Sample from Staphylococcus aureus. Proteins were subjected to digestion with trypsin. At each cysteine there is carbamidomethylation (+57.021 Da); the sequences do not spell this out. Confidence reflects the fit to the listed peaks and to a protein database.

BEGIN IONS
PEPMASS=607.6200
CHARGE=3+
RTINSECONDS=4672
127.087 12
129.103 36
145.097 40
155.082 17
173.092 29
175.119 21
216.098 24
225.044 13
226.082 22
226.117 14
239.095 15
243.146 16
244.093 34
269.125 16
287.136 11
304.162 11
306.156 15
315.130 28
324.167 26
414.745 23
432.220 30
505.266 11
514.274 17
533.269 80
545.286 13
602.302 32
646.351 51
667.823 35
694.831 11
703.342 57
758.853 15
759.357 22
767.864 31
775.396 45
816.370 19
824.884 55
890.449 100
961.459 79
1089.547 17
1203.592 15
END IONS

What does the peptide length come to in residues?
16 residues in total.

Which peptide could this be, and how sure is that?
ATNEAMNKADELTQER, 0.99

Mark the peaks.
145.097 → a2
155.082 → b2-H2O
173.092 → b2
175.119 → y1
216.098 → internal-TN
226.082 → internal-NE-H2O
243.146 → internal-NK
244.093 → internal-NE
269.125 → b3-H2O
287.136 → b3
304.162 → y2
315.130 → internal-NEA
432.220 → y3
533.269 → y4
545.286 → y9++
602.302 → y10++
646.351 → y5
667.823 → y11++
694.831 → y12-NH3++
703.342 → y12++
758.853 → y13-H2O++
759.357 → b14++
767.864 → y13++
775.396 → y6
816.370 → y14-NH3++
824.884 → y14++
961.459 → y8
1089.547 → y9
1203.592 → y10

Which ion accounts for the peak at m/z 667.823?
The peak at m/z 667.823 is y11++: the last 11 residues (MNKADELTQER), charge 2+.

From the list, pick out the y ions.
y1, y2, y3, y4, y5, y6, y8, y9, y10, y11, y12, y13 and y14.